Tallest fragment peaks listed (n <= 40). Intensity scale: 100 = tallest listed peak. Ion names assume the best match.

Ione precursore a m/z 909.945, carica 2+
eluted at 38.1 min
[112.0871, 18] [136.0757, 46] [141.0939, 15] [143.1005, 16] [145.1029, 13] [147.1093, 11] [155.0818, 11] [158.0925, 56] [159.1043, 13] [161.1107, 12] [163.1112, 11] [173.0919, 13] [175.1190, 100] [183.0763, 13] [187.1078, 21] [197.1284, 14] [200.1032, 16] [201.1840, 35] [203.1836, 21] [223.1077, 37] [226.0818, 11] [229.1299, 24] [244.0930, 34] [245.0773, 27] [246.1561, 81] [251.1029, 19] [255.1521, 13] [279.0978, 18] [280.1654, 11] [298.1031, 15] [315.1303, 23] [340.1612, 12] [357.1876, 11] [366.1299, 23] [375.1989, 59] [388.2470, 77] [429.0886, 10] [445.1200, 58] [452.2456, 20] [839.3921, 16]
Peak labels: 175.1190 -> y1; 246.1561 -> y2; 375.1989 -> y3; 839.3921 -> y7; 452.2456 -> b1; 158.0925 -> y1-NH3; 229.1299 -> y2-NH3; 357.1876 -> y3-H2O; 315.1303 -> internal AQD; 366.1299 -> internal SYD; 112.0871 -> imm(R-NH3); 136.0757 -> imm(Y)
First choice: [iTRAQ8plex]-M[Oxidation]LTAQDVSYDEAR
Chance of being right: 90%
Chemical formula: C69[13C]7H123N20[15N]O28S
Theoretical neutral mass: 1817.8772 Da
Explained intensity: 45%
Bonds covered: 5 of 12
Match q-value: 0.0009
Protein: Spectrin beta chain, non-erythrocytic 2 (Sptbn2, Q9QWN8)
Protein positions: 1298-1310

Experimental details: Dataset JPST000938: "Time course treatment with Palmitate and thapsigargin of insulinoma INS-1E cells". Sample from Rattus rattus. Experimental condition: material: INS-1E insulinoma cells; strain: INS-1E. Proteins were proteolysed with trypsin. The mass spectrometer used was LTQ Orbitrap Velos, with HCD as the fragmentation method.